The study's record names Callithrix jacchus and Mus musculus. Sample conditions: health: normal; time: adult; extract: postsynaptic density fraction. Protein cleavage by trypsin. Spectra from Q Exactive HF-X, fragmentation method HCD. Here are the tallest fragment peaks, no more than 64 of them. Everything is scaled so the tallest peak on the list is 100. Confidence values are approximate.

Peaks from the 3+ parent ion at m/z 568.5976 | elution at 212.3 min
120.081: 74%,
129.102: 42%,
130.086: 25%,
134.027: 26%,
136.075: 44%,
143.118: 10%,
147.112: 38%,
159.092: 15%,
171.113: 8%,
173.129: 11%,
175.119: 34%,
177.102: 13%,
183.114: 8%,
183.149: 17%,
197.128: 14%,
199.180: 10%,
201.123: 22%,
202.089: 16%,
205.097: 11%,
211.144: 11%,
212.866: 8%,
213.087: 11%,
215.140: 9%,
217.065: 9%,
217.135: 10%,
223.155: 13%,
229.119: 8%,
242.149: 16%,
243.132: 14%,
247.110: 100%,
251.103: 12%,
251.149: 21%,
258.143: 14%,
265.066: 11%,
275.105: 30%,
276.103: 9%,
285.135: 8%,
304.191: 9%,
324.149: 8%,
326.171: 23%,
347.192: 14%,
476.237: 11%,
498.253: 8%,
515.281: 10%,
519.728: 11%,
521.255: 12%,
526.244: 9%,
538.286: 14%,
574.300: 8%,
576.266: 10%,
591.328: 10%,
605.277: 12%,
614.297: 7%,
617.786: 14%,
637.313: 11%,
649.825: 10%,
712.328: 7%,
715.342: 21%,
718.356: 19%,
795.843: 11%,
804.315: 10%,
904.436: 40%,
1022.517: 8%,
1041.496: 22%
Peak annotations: 147.112 -> y1+ +K, 347.192 -> y3+ +AE, 476.237 -> y4+ +E, 605.277 -> y5+ +E, 718.356 -> y6+ +L, 904.436 -> y7+ +W, 1041.496 -> y8+ +H, 521.255 -> y8++, 649.825 -> y11++ +GSL, 715.342 -> y12++ +M, 795.843 -> y13++ +C[+58.0055], 275.105 -> b2+ +LC[+58.0055], 129.102 -> y1-H2O+, 130.086 -> y1-NH3+, 258.143 -> y2-H2O+, 247.110 -> a2+, 159.092 -> imm. W
Putative peptide: LC[+58.0055]MGSLHWLEEAEK, probability 0.99
Modified residues: carboxymethylation on C2
Error: +0.9 ppm
Species: Callithrix jacchus